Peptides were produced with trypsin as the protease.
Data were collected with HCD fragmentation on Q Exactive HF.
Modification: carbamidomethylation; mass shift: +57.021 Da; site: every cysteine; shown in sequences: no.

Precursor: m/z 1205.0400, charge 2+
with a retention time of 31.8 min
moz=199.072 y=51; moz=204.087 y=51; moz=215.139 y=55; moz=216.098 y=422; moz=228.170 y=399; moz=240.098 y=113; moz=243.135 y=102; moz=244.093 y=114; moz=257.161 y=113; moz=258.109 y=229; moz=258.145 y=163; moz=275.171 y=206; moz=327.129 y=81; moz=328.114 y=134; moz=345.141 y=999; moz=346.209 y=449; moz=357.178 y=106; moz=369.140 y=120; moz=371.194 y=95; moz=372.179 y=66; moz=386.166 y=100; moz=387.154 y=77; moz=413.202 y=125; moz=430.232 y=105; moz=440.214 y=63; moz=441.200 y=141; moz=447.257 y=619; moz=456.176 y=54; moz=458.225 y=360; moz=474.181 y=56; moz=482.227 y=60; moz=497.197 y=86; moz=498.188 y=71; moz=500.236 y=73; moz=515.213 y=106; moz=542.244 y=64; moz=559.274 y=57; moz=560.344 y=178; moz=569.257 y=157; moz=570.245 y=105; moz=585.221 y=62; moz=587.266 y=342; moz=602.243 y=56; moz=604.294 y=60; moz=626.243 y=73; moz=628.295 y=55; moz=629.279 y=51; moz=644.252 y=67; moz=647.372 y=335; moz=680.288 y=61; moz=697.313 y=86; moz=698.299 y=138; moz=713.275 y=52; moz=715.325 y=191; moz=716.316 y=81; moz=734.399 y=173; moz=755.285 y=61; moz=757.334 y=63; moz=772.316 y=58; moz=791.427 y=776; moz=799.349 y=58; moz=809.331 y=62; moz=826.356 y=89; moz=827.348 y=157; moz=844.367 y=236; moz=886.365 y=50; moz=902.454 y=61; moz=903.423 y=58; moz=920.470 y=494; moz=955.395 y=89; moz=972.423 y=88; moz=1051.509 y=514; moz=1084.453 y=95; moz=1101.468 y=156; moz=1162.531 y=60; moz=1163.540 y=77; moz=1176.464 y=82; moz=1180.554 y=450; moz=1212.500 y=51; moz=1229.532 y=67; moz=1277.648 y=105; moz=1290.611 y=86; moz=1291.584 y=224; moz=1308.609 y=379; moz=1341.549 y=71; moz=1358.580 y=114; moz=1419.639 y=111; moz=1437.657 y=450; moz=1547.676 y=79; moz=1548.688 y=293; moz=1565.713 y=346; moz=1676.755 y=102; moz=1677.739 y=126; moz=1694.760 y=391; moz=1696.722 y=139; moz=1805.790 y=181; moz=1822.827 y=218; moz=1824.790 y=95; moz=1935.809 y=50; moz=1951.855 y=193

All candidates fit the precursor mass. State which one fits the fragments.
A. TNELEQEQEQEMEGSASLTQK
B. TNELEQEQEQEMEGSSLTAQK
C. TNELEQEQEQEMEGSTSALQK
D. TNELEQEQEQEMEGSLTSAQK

B. How many b and y ions does each candidate match? 23 for A, 26 for B, 23 for C and 24 for D.

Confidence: 99%
Peak assignments: [(199.072, "b2-NH3"), (215.139, "internal LT"), (216.098, "b2"), (240.098, "internal EQ-H2O"), (243.135, "internal EL"), (244.093, "internal NE"), (257.161, "y2-H2O"), (258.109, "internal EQ"), (258.145, "y2-NH3"), (275.171, "y2"), (327.129, "b3-H2O"), (328.114, "b3-NH3"), (345.141, "b3"), (346.209, "y3"), (357.178, "internal NEL"), (369.140, "internal EQE-H2O"), (371.194, "internal LEQ"), (372.179, "internal ELE"), (386.166, "internal QEQ"), (387.154, "internal EQE"), (430.232, "y4-NH3"), (440.214, "b4-H2O"), (441.200, "b4-NH3"), (447.257, "y4"), (458.225, "b4"), (500.236, "internal ELEQ"), (515.213, "internal EQEQ"), (559.274, "a5"), (560.344, "y5"), (569.257, "b5-H2O"), (570.245, "b5-NH3"), (587.266, "b5"), (647.372, "y6"), (697.313, "b6-H2O"), (698.299, "b6-NH3"), (715.325, "b6"), (734.399, "y7"), (791.427, "y8"), (826.356, "b7-H2O"), (827.348, "b7-NH3"), (844.367, "b7"), (902.454, "y9-H2O"), (920.470, "y9"), (955.395, "b8-NH3"), (972.423, "b8"), (1051.509, "y10"), (1084.453, "b9-NH3"), (1101.468, "b9"), (1162.531, "y11-H2O"), (1163.540, "y11-H2O 13C"), (1180.554, "y11"), (1212.500, "b10-NH3"), (1229.532, "b10"), (1290.611, "y12-H2O"), (1291.584, "y12-NH3"), (1308.609, "y12"), (1341.549, "b11-NH3"), (1358.580, "b11"), (1419.639, "y13-H2O"), (1437.657, "y13"), (1548.688, "y14-NH3"), (1565.713, "y14"), (1676.755, "y15-H2O"), (1677.739, "y15-NH3"), (1694.760, "y15"), (1805.790, "y16-NH3"), (1822.827, "y16"), (1951.855, "y17")]